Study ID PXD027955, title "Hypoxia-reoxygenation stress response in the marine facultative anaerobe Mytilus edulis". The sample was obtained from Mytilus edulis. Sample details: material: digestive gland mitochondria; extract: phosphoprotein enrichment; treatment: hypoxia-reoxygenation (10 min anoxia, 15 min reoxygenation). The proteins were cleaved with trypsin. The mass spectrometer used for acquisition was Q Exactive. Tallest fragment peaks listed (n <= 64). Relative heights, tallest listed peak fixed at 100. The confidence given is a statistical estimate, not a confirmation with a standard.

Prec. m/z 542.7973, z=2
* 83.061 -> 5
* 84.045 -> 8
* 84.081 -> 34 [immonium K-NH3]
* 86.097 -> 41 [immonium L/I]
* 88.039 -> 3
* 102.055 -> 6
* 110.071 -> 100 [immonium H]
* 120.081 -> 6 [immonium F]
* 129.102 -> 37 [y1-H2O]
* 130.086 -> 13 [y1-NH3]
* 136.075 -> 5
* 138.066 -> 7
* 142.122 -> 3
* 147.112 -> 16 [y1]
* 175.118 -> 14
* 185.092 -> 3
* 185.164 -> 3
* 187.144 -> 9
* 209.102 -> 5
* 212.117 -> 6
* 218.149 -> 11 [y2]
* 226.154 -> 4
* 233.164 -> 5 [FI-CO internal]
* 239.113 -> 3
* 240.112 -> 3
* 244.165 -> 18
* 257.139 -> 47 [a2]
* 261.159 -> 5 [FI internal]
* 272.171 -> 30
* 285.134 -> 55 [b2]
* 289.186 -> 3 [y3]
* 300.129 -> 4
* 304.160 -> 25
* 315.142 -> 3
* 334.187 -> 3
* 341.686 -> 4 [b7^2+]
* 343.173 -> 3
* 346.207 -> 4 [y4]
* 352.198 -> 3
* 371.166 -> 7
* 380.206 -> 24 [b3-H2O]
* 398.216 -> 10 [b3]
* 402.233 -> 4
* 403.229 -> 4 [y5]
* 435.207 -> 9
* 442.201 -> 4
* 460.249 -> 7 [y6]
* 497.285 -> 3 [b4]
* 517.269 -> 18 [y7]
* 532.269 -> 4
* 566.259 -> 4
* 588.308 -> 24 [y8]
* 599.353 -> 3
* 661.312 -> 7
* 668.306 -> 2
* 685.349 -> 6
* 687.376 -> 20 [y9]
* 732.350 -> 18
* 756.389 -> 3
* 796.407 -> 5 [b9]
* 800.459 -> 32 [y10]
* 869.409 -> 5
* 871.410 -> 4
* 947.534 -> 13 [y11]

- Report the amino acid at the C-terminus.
  Lysine, K.

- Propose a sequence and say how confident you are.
  HFIVAGGGGAAK (0.99)